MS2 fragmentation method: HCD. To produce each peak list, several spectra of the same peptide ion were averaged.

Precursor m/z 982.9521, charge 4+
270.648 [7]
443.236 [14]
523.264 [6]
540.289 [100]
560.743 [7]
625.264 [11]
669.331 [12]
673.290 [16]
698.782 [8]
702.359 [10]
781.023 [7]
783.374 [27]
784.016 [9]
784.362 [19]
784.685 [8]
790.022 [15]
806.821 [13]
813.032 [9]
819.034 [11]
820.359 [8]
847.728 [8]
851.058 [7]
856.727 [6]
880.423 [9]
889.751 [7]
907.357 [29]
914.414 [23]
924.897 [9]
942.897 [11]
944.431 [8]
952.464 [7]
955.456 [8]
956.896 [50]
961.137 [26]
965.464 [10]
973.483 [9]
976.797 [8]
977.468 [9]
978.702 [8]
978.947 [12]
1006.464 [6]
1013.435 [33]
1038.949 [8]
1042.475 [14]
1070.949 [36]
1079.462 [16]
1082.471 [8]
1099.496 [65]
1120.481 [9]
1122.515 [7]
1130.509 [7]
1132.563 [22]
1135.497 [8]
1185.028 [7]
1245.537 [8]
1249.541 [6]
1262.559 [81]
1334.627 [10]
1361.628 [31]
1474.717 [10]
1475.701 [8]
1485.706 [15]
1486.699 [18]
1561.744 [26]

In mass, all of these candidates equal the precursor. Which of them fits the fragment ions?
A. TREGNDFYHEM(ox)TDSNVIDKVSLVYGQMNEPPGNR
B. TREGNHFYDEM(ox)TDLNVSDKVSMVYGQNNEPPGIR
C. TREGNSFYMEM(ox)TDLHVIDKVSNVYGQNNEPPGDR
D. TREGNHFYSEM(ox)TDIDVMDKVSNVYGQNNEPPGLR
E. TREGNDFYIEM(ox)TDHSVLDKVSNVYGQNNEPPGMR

A fits best. Match counts for b and y ions: 29 for A, 13 for B, 3 for C, 1 for D and 11 for E.

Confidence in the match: 99%
Peak assignments: 270.65 = y(5)^2 | 443.24 = y(4) | 523.26 = y(5)-NH3 | 540.29 = y(5) | 560.74 = b(9)^2 | 625.26 = b(10)^2 | 669.33 = y(6) | 673.29 = b(6) | 698.78 = b(11)^2 | 783.37 = y(7) | 790.02 = b(20)^3 | 806.82 = b(13)^2 | 819.03 = b(21)^3 | 820.36 = b(7) | 856.73 = b(22)^3 | 889.75 = b(23)^3 | 907.36 = b(15)^2 | 914.41 = y(8) | 952.46 = y(17)^2 | 956.90 = b(16)^2 | 978.70 = precursor-NH3^4 | 978.95 = precursor-NH3^4 isotope | 1013.44 = b(17)^2 | 1042.48 = y(9) | 1070.95 = b(18)^2 | 1082.47 = y(10)-NH3 | 1099.50 = y(10) | 1120.48 = b(9) | 1130.51 = b(29)^3 | 1245.54 = y(11)-NH3 | 1262.56 = y(11) | 1361.63 = y(12) | 1474.72 = y(13) | 1475.70 = y(13) isotope | 1561.74 = y(14)